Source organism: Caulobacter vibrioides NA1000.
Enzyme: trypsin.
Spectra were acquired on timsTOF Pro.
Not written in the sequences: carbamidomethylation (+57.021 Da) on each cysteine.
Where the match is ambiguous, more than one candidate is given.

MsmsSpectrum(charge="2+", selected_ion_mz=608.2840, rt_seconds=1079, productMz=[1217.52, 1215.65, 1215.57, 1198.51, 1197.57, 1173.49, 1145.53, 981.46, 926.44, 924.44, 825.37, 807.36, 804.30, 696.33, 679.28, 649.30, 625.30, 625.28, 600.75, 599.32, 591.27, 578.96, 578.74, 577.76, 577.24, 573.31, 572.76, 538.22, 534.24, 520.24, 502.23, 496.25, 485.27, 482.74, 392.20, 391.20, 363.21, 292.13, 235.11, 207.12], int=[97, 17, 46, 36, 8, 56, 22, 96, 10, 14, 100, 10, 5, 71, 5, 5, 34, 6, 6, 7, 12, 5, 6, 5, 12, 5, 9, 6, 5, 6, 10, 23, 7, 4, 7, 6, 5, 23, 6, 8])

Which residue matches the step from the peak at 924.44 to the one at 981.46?
A residue mass of 57.02, that of glycine (G), matches the observed gap of 57.02.

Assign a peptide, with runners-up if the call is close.
  AYGVEAEGTYR | confident, 99%

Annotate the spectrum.
ion	m/z
a2	207.12
b2	235.11
b3	292.13
b4	391.20
y4	496.25
b5-H2O	502.23
b5	520.24
y10²⁺	572.76
b6	591.27
y5	625.30
y6	696.33
y7-H2O	807.36
y7	825.37
y8	924.44
y9	981.46
parent	1215.57